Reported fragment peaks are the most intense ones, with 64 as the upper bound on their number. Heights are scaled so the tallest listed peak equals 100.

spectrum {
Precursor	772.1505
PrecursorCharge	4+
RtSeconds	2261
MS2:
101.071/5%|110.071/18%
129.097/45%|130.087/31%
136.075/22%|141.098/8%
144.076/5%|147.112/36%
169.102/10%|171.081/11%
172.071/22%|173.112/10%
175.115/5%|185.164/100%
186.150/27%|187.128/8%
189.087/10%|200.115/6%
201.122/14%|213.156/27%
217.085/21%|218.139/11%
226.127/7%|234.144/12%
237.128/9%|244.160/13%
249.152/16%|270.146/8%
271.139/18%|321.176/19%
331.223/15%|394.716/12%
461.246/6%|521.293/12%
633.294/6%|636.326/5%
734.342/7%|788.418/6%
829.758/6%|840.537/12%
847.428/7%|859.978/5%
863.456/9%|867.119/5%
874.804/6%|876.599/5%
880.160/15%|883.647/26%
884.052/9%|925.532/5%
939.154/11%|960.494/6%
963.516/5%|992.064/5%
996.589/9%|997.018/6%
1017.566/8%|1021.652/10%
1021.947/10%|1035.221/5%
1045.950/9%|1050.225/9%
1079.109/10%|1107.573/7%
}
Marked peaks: {"y4": 461.246, "y6 +GD": 633.294, "y7 +T": 734.342, "y8 +L": 847.428, "y10 +FL": 1107.573, "y17 2+": 963.516, "y25 3+": 939.154, "b2 +NG": 172.071, "b3 +V": 271.139, "a2": 144.076, "imm Q": 101.071, "imm H": 110.071}
Top hit: NGVAQEPVHLDSPAIK[Carbamidomethyl]HQFLLTGDTQGR
Match confidence: 0.25
Lower-ranked matches: NGVAQEPVHLDSPAIKH[Carbamidomethyl]QFLLTGDTQGR, probability 0.05
Too few site-determining ions to place the modification firmly.

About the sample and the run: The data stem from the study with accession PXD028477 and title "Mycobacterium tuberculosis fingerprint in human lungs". Organisms in this study: Homo sapiens and Mycobacterium tuberculosis H37Rv. Sample details: material: exhaled breath condensate; extract: total protein, trypsin digest. Protease used: trypsin. MS instrument: Q Exactive HF-X.